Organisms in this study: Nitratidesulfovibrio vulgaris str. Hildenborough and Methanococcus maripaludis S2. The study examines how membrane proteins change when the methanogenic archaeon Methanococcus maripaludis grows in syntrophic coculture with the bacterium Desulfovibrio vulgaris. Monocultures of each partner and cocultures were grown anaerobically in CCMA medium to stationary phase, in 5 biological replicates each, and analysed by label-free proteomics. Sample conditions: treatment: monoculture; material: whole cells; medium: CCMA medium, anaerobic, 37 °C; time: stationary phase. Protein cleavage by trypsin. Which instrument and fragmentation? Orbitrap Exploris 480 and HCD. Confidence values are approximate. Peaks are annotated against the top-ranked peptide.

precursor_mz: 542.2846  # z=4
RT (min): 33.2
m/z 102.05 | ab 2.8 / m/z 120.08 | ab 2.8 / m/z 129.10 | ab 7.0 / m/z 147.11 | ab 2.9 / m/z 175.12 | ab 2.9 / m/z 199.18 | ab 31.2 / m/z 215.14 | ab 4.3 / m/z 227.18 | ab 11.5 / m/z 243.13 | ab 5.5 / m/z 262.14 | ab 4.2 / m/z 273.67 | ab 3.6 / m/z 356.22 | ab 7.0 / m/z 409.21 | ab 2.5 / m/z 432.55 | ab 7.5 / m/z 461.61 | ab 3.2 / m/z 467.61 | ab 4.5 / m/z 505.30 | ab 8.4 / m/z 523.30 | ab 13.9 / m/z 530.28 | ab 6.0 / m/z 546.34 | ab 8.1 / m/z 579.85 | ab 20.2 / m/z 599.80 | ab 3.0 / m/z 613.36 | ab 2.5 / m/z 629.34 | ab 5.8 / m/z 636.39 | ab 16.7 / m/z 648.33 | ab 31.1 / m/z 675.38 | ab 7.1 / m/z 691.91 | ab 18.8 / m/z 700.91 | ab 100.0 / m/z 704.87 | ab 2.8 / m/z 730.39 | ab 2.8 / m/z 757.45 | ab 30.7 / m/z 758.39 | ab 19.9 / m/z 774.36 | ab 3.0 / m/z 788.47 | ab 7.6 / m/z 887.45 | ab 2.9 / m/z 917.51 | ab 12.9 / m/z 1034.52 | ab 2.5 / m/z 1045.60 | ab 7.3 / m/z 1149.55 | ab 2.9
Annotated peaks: 147.11: y1 +K, 262.14: y2 +D, 409.21: y3 +F, 599.80: y9 2+, 648.33: y10 2+ +P, 432.55: y10 3+, 704.87: y11 2+ +L, 530.28: b4, 629.34: b5 +V, 758.39: b6 +E, 129.10: y1-H2O, 730.39: a6, 774.36: int. PMRYPE, 102.05: imm E, 120.08: imm F
Assignment: IREMVELPMRYPELFDK
Confidence in the match: 99%
Modified residues: none
Formula: C98H156N24O27S2
Theoretical neutral mass: 2165.1013 Da
Precursor error: +3.7 ppm
Matched intensity: 24%
Bonds covered: 8 of 16
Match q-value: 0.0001
Taxon: Methanococcus maripaludis
Further peaks fit a co-eluting peptide: IIEIIKEIESGVKR (3+, m/z 543.00): 175.12: y1, 227.18: b2, 356.22: b3, 546.34: y5, 675.38: y6, 788.47: y7, 917.51: y8, 1045.60: y9